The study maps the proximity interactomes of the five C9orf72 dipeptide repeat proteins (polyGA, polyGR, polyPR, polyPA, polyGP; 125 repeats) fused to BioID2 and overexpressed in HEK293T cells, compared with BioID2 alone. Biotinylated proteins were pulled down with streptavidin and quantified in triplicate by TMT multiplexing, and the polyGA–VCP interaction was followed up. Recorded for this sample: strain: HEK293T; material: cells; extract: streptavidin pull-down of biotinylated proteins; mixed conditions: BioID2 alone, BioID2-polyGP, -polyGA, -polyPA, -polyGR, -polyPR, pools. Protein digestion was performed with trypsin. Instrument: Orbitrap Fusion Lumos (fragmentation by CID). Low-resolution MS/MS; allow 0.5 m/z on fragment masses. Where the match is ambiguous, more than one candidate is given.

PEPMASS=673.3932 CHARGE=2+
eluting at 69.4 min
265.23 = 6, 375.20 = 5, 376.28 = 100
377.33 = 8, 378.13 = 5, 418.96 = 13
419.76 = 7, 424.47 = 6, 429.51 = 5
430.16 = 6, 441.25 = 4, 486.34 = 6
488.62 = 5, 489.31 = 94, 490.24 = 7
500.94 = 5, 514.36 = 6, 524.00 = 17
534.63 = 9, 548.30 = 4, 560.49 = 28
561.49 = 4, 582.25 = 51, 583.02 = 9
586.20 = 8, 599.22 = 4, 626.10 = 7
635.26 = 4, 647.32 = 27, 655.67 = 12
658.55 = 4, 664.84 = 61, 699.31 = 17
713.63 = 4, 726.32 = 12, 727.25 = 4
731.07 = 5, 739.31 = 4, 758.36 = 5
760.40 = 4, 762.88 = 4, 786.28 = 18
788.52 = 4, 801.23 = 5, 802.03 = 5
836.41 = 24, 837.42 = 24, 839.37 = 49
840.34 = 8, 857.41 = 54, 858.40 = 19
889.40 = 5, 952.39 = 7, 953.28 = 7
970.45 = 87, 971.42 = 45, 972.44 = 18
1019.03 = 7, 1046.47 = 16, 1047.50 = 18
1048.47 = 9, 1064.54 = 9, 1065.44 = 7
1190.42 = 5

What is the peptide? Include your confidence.
- DIVEELSALK[+229.1629], 99%

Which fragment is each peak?
y1 (376.28); y1 iso1 (377.33); y2 (489.31); y2 iso1 (490.24); y3 (560.49); y3 iso1 (561.49); b5 (586.20); y4 (647.32); b6 (699.31); a7 (758.36); y5 (760.40); b7 (786.28); b8-H2O (839.37); b8-H2O iso1 (840.34); b8 (857.41); b8 iso1 (858.40); b9-H2O (952.39); b9 (970.45); b9 iso1 (971.42)

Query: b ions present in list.
b5, b6, b7, b8 and b9.

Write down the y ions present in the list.
y1, y2, y3, y4 and y5.